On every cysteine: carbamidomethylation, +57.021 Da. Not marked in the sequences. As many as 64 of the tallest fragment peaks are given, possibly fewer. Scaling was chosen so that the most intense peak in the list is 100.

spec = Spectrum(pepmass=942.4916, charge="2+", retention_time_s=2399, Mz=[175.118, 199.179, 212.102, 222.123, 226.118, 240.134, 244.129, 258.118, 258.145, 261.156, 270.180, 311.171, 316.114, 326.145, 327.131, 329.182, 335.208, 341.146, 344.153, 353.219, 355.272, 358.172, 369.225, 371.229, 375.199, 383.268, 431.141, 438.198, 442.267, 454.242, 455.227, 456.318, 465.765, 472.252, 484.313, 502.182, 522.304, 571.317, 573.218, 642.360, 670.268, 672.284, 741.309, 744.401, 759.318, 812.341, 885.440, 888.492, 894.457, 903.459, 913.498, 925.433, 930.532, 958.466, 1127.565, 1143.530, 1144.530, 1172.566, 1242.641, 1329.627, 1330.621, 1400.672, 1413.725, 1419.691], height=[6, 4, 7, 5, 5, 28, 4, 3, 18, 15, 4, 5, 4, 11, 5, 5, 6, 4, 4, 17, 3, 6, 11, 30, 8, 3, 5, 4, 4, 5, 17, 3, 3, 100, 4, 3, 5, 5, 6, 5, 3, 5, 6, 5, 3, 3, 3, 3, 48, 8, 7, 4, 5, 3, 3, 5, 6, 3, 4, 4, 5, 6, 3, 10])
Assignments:
y4+	472.252
b3+	371.229
b2-H2O+	240.134
b2+	258.145
y4-NH3+	455.227
b3-H2O+	353.219
y2+	261.156
internal-PNN	326.145
y3+	375.199
internal-PN	212.102
y3-NH3+	358.172
y14+	1400.672
y11+ isotope	1144.530
y6+	642.360
internal-VPN	311.171
internal-ADDE	431.141
y13+ isotope	1330.621
internal-ASVA	329.182
y11+	1143.530
y4-H2O+	454.242
y5+	571.317
b4+	484.313
y2-NH3+	244.129
internal-DEA	316.114
y13+	1329.627
internal-KLI	355.272
a4+	456.318
Rank 1: EKLIASVADDEAAVPNNK
Chance of being right: 99%
Also possible: none
Mods: none
Elemental formula: C80H134N22O30
Share of listed intensity explained: 60%
Backbone bonds with an ion: 10 of 17

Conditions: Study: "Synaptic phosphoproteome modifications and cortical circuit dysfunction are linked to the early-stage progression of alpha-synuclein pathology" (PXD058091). Material from Mus musculus was analysed. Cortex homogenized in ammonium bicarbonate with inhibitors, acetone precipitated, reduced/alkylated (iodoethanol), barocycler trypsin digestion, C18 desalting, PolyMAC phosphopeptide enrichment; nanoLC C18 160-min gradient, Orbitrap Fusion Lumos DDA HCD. Recorded for this sample: strain: C57; material: sensorimotor cortex homogenate; treatment: alpha-synuclein preformed fibrils; time: 3 months post-injection; extract: phosphopeptide enrichment (PolyMAC). Proteolysis was carried out with trypsin. Acquired on Orbitrap Fusion Lumos with HCD.